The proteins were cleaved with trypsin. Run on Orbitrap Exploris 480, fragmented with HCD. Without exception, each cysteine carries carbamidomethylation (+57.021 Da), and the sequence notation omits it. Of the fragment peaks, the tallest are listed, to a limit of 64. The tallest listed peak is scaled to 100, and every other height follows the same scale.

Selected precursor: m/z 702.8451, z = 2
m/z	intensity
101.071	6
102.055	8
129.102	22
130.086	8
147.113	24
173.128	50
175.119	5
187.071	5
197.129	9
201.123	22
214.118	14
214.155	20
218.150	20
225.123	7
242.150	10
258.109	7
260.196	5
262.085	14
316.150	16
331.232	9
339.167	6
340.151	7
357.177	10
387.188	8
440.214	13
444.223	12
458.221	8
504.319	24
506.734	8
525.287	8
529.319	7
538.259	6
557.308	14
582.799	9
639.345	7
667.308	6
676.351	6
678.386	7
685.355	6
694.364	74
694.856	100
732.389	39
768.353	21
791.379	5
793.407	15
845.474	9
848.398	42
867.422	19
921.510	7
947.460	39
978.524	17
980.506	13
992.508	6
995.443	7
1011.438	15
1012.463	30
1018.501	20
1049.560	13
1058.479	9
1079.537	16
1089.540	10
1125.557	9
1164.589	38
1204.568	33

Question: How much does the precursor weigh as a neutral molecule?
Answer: A neutral mass of 1403.676 Da follows from (m/z − 1.00728) × 2.

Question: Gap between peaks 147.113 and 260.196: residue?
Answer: Delta = 113.083; match: leucine or isoleucine (L/I) (residue mass 113.084).

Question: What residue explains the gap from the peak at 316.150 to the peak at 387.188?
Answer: The gap amounts to 71.038; the matching residue is alanine (A) at residue mass 71.037.

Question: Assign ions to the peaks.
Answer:
147.113 → y1 +K
260.196 → y2 +L
676.351 → y6
791.379 → y7 +D
848.398 → y8 +G
947.460 → y9 +V
1018.501 → y10 +A
1089.540 → y11 +A
1204.568 → y12 +D
201.123 → b2 +TV
316.150 → b3 +D
387.188 → b4 +A
458.221 → b5 +A
129.102 → y1-H2O
130.086 → y1-NH3
440.214 → b5-H2O
173.128 → a2
258.109 → internal DAA
102.055 → imm E

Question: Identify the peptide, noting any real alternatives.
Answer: TVDAAVGDAESELK
Match confidence: 0.99
Likely co-fragmented peptide: QLDAGKDFAELAK (2+, m/z 703.37): y2 218.150, b2 242.150, y3 331.232, b3 357.177, y6 678.386, y7 793.407, y9 978.524, y10 1049.560, y11 1164.589